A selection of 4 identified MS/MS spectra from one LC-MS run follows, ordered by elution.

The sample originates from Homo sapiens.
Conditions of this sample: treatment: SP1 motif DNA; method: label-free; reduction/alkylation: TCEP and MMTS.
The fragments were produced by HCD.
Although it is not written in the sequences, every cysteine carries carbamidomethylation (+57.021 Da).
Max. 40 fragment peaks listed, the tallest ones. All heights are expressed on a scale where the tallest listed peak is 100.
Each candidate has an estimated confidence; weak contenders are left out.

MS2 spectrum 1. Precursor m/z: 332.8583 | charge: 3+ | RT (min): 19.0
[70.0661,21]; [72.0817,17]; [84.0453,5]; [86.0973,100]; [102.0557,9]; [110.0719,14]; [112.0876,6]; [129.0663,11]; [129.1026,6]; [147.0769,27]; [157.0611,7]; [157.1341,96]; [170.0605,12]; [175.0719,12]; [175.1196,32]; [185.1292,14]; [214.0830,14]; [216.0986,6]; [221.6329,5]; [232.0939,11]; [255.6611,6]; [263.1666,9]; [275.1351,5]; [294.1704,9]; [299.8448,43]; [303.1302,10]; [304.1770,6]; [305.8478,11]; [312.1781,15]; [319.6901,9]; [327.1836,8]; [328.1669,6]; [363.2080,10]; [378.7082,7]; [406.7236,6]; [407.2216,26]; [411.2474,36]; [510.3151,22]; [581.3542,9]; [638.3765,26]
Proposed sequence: AISSGAVVHR
Estimated probability: 0.99
Formula: C42H73N15O13
Precursor error: +1.8 ppm
Share of listed intensity explained: 76%
Backbone bonds with an ion: 8 of 9
Order not fixed by the main ion series: A1-I2
Fragment annotation: imm. V (72.0817); imm. L/I (86.0973); imm. H (110.0719); imm. R-NH3 (112.0876); int GA (129.0663); int SS-CO (147.0769); int SS-H2O (157.0611); a2+ (157.1341); int SS (175.0719); y1+ (175.1196); b2+ (185.1292); int SSG-H2O (214.0830); int SGA (216.0986); int SSG (232.0939); y4++ (255.6611); y2-H2O+ (294.1704); int SSGA (303.1302); y2+ (312.1781); y6++ (319.6901); p-NH3+++ (327.1836); y7++ (363.2080); y8++ (406.7236); y3+ (411.2474); y4+ (510.3151); y5+ (581.3542); y6+ (638.3765)

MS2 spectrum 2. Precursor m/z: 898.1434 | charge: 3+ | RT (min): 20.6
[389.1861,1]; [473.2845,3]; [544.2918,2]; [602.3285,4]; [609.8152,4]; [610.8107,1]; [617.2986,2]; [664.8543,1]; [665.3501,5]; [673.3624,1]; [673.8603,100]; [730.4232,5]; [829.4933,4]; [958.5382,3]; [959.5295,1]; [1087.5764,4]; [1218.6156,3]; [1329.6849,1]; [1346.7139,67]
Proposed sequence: [Carbamyl]-STKKEVEKMNKKMEEVKEANIR
Estimated probability: 0.90
Formula: C112H198N34O38S2
Precursor error: +1.3 ppm
Share of listed intensity explained: 98%
Backbone bonds with an ion: 8 of 21
Order not fixed by the main ion series: S1-N10, K12-M13, A19-R22
Fragment annotation: int EKM (389.1861); y4+ (473.2845); y9++ (544.2918); y5+ (602.3285); b10++ (609.8152); b11-H2O++ (664.8543); b11-NH3++ (665.3501); b11++ (673.8603); y6+ (730.4232); y7+ (829.4933); y8+ (958.5382); y9+ (1087.5764); b10+ (1218.6156); b11-NH3+ (1329.6849); b11+ (1346.7139)

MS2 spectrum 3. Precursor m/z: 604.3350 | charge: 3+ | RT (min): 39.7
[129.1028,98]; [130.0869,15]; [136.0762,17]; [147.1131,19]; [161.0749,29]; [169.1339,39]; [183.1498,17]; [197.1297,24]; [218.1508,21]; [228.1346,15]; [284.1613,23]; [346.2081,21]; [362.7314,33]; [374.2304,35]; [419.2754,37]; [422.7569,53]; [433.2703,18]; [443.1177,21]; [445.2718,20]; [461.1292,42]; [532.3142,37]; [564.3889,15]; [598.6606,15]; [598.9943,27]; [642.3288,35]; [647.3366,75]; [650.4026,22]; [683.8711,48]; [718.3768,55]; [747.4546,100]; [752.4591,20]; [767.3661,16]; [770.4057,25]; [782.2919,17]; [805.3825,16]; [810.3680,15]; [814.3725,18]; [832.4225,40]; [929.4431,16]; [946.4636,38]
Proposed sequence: GMKKPPLLNNADSVQAK
Estimated probability: 0.99
Formula: C78H135N23O24S
Precursor error: +3.3 ppm
Share of listed intensity explained: 49%
Backbone bonds with an ion: 10 of 16
Order not fixed by the main ion series: G1-L7
Fragment annotation: y1-H2O+ (129.1028); y1-NH3+ (130.0869); y1+ (147.1131); a2+ (161.0749); y2+ (218.1508); y3+ (346.2081); b8++ (433.2703); y4+ (445.2718); y5+ (532.3142); p-NH3+++ (598.6606); p-NH3+++ 13C (598.9943); y6+ (647.3366); b13++ (683.8711); y7+ (718.3768); b7+ (752.4591); y8+ (832.4225); y9-NH3+ (929.4431); y9+ (946.4636)

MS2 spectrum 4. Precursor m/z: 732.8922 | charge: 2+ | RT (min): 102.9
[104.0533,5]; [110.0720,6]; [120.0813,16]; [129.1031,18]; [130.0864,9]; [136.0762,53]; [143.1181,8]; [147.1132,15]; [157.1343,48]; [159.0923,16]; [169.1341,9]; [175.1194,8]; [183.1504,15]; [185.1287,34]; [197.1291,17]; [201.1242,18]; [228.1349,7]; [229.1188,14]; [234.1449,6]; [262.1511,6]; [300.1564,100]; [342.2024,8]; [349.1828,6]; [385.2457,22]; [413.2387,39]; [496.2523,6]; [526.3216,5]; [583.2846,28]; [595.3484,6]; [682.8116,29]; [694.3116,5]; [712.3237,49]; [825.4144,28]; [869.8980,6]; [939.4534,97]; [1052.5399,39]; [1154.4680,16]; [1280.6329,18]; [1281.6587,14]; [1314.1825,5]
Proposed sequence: AIDLINIESFSSR
Estimated probability: 0.99
Formula: C64H105N17O22
Precursor error: +5.3 ppm
Share of listed intensity explained: 68%
Backbone bonds with an ion: 11 of 12
Order not fixed by the main ion series: A1-I2
Fragment annotation: imm. F (120.0813); a2+ (157.1343); y1+ (175.1194); b2+ (185.1287); int ID-CO (201.1242); int IN (228.1349); int ID (229.1188); y2+ (262.1511); b3+ (300.1564); int IDL (342.2024); y3+ (349.1828); a4+ (385.2457); b4+ (413.2387); y4+ (496.2523); b5+ (526.3216); y5+ (583.2846); y6-H2O+ (694.3116); y6+ (712.3237); y7+ (825.4144); y8+ (939.4534); y9+ (1052.5399)